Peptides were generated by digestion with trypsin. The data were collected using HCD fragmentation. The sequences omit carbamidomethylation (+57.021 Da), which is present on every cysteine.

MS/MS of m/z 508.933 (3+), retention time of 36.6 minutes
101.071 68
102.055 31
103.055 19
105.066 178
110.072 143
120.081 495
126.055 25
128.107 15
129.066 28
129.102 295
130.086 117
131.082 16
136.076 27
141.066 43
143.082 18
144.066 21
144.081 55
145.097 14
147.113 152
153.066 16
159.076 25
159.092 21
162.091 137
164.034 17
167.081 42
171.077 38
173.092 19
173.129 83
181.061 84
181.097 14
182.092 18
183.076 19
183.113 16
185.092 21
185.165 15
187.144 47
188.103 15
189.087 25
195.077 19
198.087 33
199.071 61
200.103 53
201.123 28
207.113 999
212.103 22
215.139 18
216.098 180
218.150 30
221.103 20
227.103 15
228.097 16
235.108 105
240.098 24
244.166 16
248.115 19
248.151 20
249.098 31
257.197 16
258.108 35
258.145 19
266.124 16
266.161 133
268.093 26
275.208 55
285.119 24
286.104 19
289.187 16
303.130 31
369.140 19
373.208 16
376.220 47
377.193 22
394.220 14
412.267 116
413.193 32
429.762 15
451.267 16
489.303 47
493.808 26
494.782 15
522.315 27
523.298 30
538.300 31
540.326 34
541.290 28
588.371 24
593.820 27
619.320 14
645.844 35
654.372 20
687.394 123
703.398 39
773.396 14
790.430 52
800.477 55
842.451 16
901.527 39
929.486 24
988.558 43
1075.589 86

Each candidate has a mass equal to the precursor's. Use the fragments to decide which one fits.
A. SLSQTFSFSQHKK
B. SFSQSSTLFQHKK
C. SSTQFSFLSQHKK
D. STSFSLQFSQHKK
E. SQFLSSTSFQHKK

SFSQSSTLFQHKK, labeled B. Matched b and y ions by option: 6 for A, 14 for B, 4 for C, 5 for D and 6 for E.

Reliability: 0.99
Ions assigned: imm(Q) 101.071 | imm(H) 110.072 | imm(F) 120.081 | y1-18 129.102 | y1-17 130.086 | y1 147.113 | internal ST-18 171.077 | internal TL-28 187.144 | internal SQ-28 188.103 | internal ST 189.087 | internal SQ-18 198.087 | a2 207.113 | internal TL 215.139 | internal SQ 216.098 | b2 235.108 | y2-18 257.197 | internal QH 266.124 | internal HK 266.161 | y2 275.208 | internal SQS-18 285.119 | internal SQS 303.130 | internal QHK 394.220 | y3 412.267 | internal FQH 413.193 | y7^2 451.267 | y8^2 494.782 | y4-18 522.315 | y4-17 523.298 | y9^2 538.300 | y4 540.326 | internal FQHK 541.290 | y10-17^2 593.820 | y11^2 645.844 | y5 687.394 | y6 800.477 | y7 901.527 | y8 988.558 | y9 1075.589